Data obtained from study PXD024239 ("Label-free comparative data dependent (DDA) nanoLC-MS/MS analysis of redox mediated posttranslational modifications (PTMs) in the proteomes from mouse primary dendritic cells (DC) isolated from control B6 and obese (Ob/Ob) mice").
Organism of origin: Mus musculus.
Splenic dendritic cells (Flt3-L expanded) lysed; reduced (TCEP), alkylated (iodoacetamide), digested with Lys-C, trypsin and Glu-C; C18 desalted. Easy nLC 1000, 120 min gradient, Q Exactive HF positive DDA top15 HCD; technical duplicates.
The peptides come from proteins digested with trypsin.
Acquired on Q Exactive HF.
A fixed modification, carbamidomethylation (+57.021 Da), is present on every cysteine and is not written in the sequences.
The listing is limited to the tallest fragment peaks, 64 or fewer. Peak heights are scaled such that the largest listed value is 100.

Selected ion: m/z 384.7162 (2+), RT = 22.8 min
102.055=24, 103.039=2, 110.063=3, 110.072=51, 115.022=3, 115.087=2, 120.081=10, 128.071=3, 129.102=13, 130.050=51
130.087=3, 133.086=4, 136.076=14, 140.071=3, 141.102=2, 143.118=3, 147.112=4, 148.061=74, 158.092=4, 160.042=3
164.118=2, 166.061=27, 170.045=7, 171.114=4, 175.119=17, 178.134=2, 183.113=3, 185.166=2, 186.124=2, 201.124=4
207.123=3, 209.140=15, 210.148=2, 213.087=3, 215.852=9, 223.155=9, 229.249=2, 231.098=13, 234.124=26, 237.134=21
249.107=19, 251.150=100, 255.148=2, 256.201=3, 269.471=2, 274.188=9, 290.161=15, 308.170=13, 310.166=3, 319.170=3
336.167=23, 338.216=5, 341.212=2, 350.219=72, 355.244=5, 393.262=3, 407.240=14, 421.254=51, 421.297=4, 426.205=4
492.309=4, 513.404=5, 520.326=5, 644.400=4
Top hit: IHVAVTE
Posterior probability: 95%
Modified residues: none
Elemental formula: C34H57N9O11
Monoisotopic mass: 767.4178 Da
Share of listed intensity explained: 67%
Taxon: Mus musculus
Measured neutral mass: 767.418 Da
Termini: one end was not made by the enzyme
Residues the ladder does not order: I1-H2
Marked peaks: 148.061 [y1] | 249.107 [y2] | 251.150 [b2] | 350.219 [b3] | 421.254 [b4] | 520.326 [b5] | 130.050 [y1-H2O] | 231.098 [y2-H2O] | 319.170 [y6-H2O²⁺] | 223.155 [a2] | 393.262 [a4] | 143.118 [int(VA-CO)] | 171.114 [int(VA)] | 183.113 [int(VT-H2O)] | 201.124 [int(VT)] | 209.140 [int(HV-CO)] | 237.134 [int(HV)] | 308.170 [int(HVA)] | 407.240 [int(HVAV)] | 102.055 [immonium E] | 110.072 [immonium H]